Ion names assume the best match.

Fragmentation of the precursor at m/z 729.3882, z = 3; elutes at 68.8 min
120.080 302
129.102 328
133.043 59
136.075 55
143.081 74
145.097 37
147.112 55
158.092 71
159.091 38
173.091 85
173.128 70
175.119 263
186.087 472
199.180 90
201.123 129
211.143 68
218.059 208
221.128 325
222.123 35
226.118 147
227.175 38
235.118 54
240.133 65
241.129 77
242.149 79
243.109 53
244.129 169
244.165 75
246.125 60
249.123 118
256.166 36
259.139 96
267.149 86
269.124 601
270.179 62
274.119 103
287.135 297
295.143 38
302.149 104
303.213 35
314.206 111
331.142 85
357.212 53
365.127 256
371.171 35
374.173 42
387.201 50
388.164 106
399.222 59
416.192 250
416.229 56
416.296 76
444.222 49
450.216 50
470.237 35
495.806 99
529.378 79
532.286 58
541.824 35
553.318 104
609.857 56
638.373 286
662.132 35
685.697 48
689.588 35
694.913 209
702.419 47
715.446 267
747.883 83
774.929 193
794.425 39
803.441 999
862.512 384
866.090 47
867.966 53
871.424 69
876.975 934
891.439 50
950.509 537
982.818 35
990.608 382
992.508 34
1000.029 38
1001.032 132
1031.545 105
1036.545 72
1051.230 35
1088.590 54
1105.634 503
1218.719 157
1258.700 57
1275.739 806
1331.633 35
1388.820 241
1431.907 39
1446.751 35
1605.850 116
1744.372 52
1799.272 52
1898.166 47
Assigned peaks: 175.119 = y1+ | 303.213 = y2+ | 416.296 = y3+ | 529.378 = y4+ | 715.446 = y6+ | 862.512 = y7+ | 990.608 = y8+ | 495.806 = y8++ | 1105.634 = y9+ | 553.318 = y9++ | 1218.719 = y10+ | 609.857 = y10++ | 1275.739 = y11+ | 638.373 = y11++ | 1388.820 = y12+ | 694.913 = y12++ | 774.929 = y13++ | 803.441 = y14++ | 876.975 = y15++ | 950.509 = y16++ | 1001.032 = y17++ | 1036.545 = y18++ | 186.087 = b2+ | 287.135 = b3+ | 867.966 = y15-H2O++ | 269.124 = b3-H2O+ | 416.192 = b4-H2O+ | 158.092 = a2+ | 259.139 = a3+ | 145.097 = int(AT-CO) | 173.091 = int(AT) | 199.180 = int(IL-CO) | 218.059 = int(GC[Carbamidomethyl]) | 221.128 = int(TF-CO) | 227.175 = int(IL) | 244.129 = int(DK) | 246.125 = int(C[Carbamidomethyl]I-CO) | 249.123 = int(TF) | 267.149 = int(FF-CO) | 274.119 = int(C[Carbamidomethyl]I) | 295.143 = int(FF) | 331.142 = int(GC[Carbamidomethyl]I) | 357.212 = int(IDK) | 365.127 = int(FGC[Carbamidomethyl]) | 388.164 = int(GC[Carbamidomethyl]IG) | 399.222 = int(IGID) | 120.080 = imm(F) | 133.043 = imm(C(cam))
Rank 1: [Carbamyl]-AATFFGC[Carbamidomethyl]IGIDKFGEILKR, 0.99
Modifications: carbamylation on the N-terminus and carbamidomethylation on C7
Source protein: Adenosine kinase (ADK, P55263)
Location: 100-118
Protein's organism: Homo sapiens
Observed mass: 2185.143 Da

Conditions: The analysed material came from Homo sapiens. Experimental condition: clinical group: histologically normal; time: fetal; material: testis; extract: basic reversed-phase peptide fractionation; method: basic reversed-phase fractionation, LTQ Orbitrap Elite; fraction: 03. Protein digestion was performed with trypsin. Fragmentation: HCD.